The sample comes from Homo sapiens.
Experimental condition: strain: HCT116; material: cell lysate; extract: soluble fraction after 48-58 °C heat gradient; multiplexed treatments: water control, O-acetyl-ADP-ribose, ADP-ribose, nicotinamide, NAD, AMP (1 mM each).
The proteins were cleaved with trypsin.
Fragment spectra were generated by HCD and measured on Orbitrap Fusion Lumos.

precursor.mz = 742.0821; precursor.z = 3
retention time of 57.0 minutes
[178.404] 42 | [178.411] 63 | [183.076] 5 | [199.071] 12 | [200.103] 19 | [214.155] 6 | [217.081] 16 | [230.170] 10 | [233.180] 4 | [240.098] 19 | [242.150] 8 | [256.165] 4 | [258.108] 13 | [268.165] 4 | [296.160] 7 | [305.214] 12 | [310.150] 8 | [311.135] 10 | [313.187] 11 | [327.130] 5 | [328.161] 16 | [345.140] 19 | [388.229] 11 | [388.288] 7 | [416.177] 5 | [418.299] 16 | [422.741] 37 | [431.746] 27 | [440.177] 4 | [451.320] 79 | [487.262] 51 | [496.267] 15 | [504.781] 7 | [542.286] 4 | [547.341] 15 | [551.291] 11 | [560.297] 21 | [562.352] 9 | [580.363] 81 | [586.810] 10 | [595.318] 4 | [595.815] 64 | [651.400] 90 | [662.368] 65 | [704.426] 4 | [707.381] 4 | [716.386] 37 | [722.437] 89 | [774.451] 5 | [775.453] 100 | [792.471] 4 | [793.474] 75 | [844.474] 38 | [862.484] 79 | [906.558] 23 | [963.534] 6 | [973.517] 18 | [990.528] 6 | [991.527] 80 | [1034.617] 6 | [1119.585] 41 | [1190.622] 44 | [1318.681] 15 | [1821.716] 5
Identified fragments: [(451.320, "y1+"), (580.363, "y2+"), (651.400, "y3+"), (722.437, "y4+"), (793.474, "y5+"), (906.558, "y6+"), (1034.617, "y7+"), (418.299, "b1+"), (547.341, "b2+"), (662.368, "b3+"), (775.453, "b4+"), (862.484, "b5+"), (1119.585, "b7+"), (1190.622, "b8+"), (1318.681, "b9+"), (562.352, "y2-H2O+"), (704.426, "y4-H2O+"), (716.386, "y11-H2O++"), (844.474, "b5-H2O+"), (973.517, "b6-NH3+"), (200.103, "int(AQ)"), (214.155, "int(QL-CO)"), (240.098, "int(QE-H2O)"), (242.150, "int(QL)"), (256.165, "int(LAA)"), (258.108, "int(QE)"), (313.187, "int(AQL)"), (327.130, "int(SQE-H2O)"), (345.140, "int(SQE)"), (416.177, "int(SQEA)"), (305.214, "intact tag")]
Likeliest peptide: [+304.2071]-IEDLSQEAQLAAAEK[+304.2071] [0.70]; or [+304.2071]-IEDLSEQAQLAAAEK[+304.2071] [0.30]